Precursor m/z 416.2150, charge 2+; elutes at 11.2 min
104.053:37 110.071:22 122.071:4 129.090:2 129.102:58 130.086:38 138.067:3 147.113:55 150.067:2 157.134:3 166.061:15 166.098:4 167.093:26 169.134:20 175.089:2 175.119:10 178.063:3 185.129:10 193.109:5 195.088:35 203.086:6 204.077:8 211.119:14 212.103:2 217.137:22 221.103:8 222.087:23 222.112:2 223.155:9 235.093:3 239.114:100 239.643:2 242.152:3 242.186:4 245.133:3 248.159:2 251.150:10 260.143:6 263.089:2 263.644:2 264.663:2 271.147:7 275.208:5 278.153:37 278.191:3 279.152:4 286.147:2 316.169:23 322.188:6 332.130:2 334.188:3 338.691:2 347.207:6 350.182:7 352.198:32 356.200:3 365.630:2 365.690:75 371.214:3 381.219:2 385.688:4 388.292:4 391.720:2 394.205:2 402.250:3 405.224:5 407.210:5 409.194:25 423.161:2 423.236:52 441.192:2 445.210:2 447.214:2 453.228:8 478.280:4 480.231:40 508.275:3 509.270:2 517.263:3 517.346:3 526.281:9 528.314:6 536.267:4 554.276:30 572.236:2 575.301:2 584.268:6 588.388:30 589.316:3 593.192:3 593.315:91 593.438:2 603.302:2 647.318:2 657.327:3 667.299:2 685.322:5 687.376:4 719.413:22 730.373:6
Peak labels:
147.113  y1
278.153  y2
409.194  y3
480.231  y4
593.315  y5
730.373  y6
365.690  y6++
239.114  b2
352.198  b3
423.236  b4
554.276  b5
685.322  b6
129.102  y1-H2O
130.086  y1-NH3
260.143  y2-H2O
221.103  b2-H2O
334.188  b3-H2O
405.224  b4-H2O
536.267  b5-H2O
667.299  b6-H2O
211.119  a2
526.281  a5
407.210  precursor-H2O++
157.134  int(IA-CO)
175.089  int(AM-CO)
185.129  int(IA)
203.086  int(AM)
223.155  int(HI-CO)
235.093  int(MM-CO)
251.150  int(HI)
263.089  int(MM)
322.188  int(HIA)
453.228  int(HIAM)
104.053  M immonium
110.071  H immonium
Suggested sequence: THIAMMK, 99%
Modifications: none
Calculated mass: 830.4143 Da
Intensity explained: 67%
Species: Akkermansia muciniphila
Measured neutral mass: 830.415 Da
Residues whose order the peaks leave open: none
Likely also present: LMAELKK (2+), giving b2 245.133, y2 275.208, b3 316.169, y3 388.292, b4 445.210, y6 719.413

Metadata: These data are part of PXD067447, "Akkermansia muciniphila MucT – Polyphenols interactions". Organism: Akkermansia muciniphila ATCC BAA-835. enzyme=trypsin. Mass spectrometer Orbitrap Exploris 480, fragmentation HCD.